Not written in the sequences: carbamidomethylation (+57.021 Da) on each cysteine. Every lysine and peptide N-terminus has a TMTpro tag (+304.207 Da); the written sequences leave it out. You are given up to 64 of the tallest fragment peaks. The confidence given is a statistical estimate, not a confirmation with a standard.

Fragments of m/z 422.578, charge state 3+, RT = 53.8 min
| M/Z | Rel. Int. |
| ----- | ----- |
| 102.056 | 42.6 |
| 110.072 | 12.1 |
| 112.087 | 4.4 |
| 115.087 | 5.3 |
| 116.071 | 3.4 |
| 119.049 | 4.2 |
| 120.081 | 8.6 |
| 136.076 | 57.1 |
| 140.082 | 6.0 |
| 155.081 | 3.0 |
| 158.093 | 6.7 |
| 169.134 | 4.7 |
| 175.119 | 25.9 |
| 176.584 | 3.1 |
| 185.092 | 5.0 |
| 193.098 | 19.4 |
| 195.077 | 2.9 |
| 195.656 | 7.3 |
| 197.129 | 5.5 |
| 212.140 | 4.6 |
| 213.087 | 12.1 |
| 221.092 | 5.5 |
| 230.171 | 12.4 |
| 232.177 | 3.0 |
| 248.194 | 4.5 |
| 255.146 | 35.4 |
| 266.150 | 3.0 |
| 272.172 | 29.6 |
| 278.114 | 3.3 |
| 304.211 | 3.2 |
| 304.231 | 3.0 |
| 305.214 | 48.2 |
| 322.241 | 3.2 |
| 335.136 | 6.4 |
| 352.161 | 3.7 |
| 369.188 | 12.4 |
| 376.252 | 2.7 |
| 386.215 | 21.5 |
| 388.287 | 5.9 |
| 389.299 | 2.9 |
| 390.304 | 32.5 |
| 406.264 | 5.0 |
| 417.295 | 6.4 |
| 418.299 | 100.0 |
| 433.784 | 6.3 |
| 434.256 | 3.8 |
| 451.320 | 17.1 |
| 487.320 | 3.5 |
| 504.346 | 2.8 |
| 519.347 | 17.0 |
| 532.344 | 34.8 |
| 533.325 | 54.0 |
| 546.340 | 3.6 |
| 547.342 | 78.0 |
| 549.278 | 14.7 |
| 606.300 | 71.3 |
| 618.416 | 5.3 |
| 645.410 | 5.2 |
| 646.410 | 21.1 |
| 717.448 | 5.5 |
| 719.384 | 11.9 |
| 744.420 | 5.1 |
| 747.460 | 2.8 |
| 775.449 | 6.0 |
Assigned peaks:
175.119	y(1)
272.172	y(2)
386.215	y(3)
549.278	y(4)
606.300	y(5)
719.384	y(6)
418.299	b(1)
547.342	b(2)
717.448	b(4)
158.093	y(1)-NH3
255.146	y(2)-NH3
369.188	y(3)-NH3
390.304	a(1)
519.347	a(2)
193.098	internal GY-CO
221.092	internal GY
278.114	internal YN
335.136	internal GYN
102.056	E immonium
112.087	R-NH3 immonium
136.076	Y immonium
305.214	intact tag
Plausible peptides:
1. LELGYNPR (confidence 99%)
PTMs: only the fixed ones | Monoisotopic mass: 1264.7100 Da | Precursor neutral mass: 1264.712 Da | Stretches of unproven order: none

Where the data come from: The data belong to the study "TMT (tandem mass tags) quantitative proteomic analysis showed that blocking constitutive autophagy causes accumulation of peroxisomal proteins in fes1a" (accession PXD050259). Species sampled: Arabidopsis thaliana. The study asks how autophagy contributes to acquired thermotolerance in Arabidopsis lacking the HSP70 co-chaperone FES1a. atg7 and atg7 fes1a seedlings were heat-acclimated, exposed to lethal heat stress and allowed to recover for 24 h, with unstressed seedlings as controls, in three biological replicates. Proteomes were compared by TMT quantitative proteomics. For digestion, trypsin was used. Data were collected with HCD fragmentation on Q Exactive HF.